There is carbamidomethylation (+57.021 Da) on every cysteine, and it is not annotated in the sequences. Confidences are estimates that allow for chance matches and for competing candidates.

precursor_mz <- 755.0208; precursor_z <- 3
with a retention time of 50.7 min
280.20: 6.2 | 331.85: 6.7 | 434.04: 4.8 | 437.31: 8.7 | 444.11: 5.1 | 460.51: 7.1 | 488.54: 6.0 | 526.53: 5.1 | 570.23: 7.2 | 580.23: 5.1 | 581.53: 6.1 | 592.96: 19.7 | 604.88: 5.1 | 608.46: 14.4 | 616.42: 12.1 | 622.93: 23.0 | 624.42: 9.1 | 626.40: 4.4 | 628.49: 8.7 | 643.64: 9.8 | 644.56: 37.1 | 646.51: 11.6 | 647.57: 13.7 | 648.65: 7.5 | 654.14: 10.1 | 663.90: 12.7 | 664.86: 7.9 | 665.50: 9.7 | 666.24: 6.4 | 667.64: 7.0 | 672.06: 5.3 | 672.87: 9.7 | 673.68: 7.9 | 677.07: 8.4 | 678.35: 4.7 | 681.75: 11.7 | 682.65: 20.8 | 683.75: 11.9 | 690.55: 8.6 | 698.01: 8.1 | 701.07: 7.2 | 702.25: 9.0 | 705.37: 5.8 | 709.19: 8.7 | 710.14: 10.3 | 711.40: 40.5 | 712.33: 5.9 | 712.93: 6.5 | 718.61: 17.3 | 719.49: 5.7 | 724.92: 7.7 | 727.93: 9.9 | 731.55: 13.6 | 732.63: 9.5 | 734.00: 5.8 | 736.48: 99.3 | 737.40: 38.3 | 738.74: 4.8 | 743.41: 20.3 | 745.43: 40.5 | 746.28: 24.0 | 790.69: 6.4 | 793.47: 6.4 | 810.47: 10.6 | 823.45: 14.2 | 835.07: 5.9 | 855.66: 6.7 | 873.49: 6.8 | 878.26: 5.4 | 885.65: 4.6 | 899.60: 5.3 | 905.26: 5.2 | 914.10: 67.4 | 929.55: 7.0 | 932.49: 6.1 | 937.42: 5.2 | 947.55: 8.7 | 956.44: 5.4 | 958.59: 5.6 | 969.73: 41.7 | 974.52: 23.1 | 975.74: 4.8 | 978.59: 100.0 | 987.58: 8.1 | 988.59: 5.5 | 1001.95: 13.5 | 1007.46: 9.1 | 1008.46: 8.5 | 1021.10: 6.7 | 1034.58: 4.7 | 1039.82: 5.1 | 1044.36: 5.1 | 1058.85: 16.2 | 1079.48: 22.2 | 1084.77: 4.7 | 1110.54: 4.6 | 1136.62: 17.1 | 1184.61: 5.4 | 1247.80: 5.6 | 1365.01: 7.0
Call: FCEGTYHLAGPMYAGPLHNK - very high
Mods: only the fixed ones; Formula: C102H147N27O28S2; Mass error: +2.4 ppm; Bond coverage: 12 of 19; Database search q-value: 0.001; Protein: tRNA (guanine(26)-N(2))-dimethyltransferase, mitochondrial (TRM1, P15565); Position in protein: 372-391; Stretches of unproven order: F1-C2, Y6-L8, P11-M12, P16-H18, N19-K20
Labelled peaks:
| m/z | ion |
|---|---|
| 280.20 | a2 |
| 437.31 | b3 |
| 592.96 | y11²⁺ |
| 608.46 | y5 |
| 628.49 | y12²⁺ |
| 665.50 | y6 |
| 736.48 | y7 |
| 737.40 | y7+i |
| 835.07 | y15²⁺ |
| 885.65 | y16²⁺ |
| 899.60 | y8 |
| 914.10 | y17²⁺ |
| 969.73 | y18-H2O²⁺ |
| 978.59 | y18²⁺ |
| 1001.95 | b18²⁺ |
| 1058.85 | y19²⁺ or b19²⁺ |
| 1079.48 | b9 |
| 1136.62 | b10 |
| 1184.61 | y11 |

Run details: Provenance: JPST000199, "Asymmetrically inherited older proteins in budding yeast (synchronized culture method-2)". Sampled organism(s): Saccharomyces cerevisiae. The sample: run type: fraction series; material: daughter cells; time: one synchronized cell cycle from virgin G1 cells; fraction: 15. Protease: trypsin. The measurements were made on LTQ Orbitrap. Expect fragment mass errors of up to 0.5 m/z.